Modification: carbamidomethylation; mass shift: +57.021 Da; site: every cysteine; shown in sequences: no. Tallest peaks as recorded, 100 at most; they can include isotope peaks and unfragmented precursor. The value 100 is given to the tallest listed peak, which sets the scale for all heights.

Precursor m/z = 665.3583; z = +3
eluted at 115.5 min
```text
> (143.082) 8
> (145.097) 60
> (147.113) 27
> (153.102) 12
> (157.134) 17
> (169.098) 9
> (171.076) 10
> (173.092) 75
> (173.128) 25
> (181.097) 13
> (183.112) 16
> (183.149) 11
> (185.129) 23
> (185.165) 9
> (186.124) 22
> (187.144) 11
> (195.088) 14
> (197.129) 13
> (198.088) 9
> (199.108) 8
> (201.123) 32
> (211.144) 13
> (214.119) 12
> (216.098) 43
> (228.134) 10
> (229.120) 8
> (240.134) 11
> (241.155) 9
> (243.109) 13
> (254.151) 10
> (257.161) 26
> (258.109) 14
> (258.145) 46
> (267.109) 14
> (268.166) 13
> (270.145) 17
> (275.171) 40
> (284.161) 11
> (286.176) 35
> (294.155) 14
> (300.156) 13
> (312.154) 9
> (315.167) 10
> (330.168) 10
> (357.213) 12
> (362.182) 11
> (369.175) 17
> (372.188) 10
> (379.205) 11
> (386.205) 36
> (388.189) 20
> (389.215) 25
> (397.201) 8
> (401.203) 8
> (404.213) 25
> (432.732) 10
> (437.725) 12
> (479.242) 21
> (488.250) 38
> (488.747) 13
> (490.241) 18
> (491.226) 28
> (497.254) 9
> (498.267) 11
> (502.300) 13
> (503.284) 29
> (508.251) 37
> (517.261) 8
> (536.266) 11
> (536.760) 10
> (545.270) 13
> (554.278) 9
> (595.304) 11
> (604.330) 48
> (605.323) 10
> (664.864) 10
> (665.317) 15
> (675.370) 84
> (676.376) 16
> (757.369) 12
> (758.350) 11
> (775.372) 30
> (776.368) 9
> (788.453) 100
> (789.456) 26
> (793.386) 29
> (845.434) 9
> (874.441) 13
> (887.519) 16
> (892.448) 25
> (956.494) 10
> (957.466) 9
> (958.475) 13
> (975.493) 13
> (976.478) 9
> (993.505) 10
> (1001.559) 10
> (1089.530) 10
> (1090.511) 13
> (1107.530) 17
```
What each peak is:
ion	m/z
AT-CO internal	145.097
y1	147.113
LA-CO internal	157.134
AT internal	173.092
TV-CO internal	173.128
TV-H2O internal	183.112
LA internal	185.129
NV-CO internal	186.124
TN-H2O internal	198.088
TV internal	201.123
NV internal	214.119
TN internal	216.098
VE internal	229.120
y2-H2O	257.161
EQ internal	258.109
y2-NH3	258.145
HE internal	267.109
LAT-H2O internal	268.166
y2	275.171
LAT internal	286.176
b5-H2O++	294.155
TVE-H2O internal	312.154
VTN internal	315.167
TVE internal	330.168
b3-NH3	362.182
b3	379.205
y3-H2O	386.205
b7-H2O++	388.189
b7++	397.201
ATVE internal	401.203
y3	404.213
b8-H2O++	437.725
b9-H2O++	488.250
b9-H2O++ isotope	488.747
b4-H2O	490.241
b4-NH3	491.226
b9++	497.254
y4	503.284
b4	508.251
b10-H2O++	545.270
b10++	554.278
b11-NH3++	595.304
y5	604.330
y6	675.370
y6 isotope	676.376
b7-H2O	775.372
b7-H2O isotope	776.368
y7	788.453
y7 isotope	789.456
b7	793.386
b8-H2O	874.441
y8	887.519
b8	892.448
b9-H2O	975.493
b9-NH3	976.478
b9	993.505
y9	1001.559
b10-H2O	1089.530
b10-NH3	1090.511
b10	1107.530
Candidate: QLHEPSTVTNVLATVEQK
ID confidence: 99%
Not ruled out: none found
Modified residues: none; Theoretical neutral mass: 1993.0480 Da; Mass error: +2.5 ppm; Explained intensity: 75%; Bond coverage: 13 of 17; From protein: Receptor expression-enhancing protein (yop-1, Q9N4G8); Position in protein: 17-34; Precursor neutral mass: 1993.053 Da; Residues the ladder does not order: Q1-H3, P5-T7

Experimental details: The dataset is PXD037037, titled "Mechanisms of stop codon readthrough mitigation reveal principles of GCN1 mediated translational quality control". Organisms in this study: Caenorhabditis elegans and Homo sapiens. The sample was digested using trypsin. Note that the data were acquired on Q Exactive HF with HCD fragmentation.